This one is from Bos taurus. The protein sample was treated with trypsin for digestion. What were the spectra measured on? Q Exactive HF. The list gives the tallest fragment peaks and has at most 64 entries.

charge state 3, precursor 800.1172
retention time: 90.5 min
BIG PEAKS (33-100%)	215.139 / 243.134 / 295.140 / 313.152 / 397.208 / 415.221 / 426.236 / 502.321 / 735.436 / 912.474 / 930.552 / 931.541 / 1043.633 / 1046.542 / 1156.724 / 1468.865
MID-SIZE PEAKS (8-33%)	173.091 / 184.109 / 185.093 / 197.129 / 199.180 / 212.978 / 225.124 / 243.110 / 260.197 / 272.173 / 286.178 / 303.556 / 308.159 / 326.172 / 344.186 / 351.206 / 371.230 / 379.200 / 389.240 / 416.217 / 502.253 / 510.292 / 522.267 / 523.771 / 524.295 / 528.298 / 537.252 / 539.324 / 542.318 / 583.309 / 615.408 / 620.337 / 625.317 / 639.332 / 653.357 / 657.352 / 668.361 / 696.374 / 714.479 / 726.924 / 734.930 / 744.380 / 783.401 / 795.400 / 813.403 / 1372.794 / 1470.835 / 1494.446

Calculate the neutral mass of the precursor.
It comes to 2397.330 Da, via (m/z − 1.00728) × 3.

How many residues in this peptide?
A total of 22 residues.

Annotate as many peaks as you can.
173.091 = internal TA, 185.093 = internal PS, 197.129 = internal VP, 215.139 = a2, 225.124 = b2-H2O, 243.134 = b2, 260.197 = y2, 286.178 = internal ITA, 295.140 = internal PSQ-H2O, 313.152 = internal PSQ, 326.172 = b3-H2O, 344.186 = b3, 371.230 = y3-H2O, 389.240 = y3, 397.208 = b4-H2O, 415.221 = b4, 426.236 = internal PSQL, 502.321 = y4, 510.292 = b5-H2O, 528.298 = b5, 539.324 = internal PSQLL, 615.408 = y5, 639.332 = b6-H2O, 657.352 = b6, 668.361 = internal PSQLLE, 714.479 = y6, 734.930 = y13(2+), 735.436 = y13(2+) iso1, 744.380 = b7, 813.403 = b8-H2O, 912.474 = b9-H2O, 930.552 = y8, 1043.633 = y9, 1156.724 = y10, 1468.865 = y13

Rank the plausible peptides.
EITAIESSVPSQLLESVLLELK (0.99)

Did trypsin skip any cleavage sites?
None.

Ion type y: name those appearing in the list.
y2, y3, y4, y5, y6, y8, y9, y10 and y13.

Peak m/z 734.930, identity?
m/z 734.930 = y13(2+); the last 13 residues (PSQLLESVLLELK), charge 2+.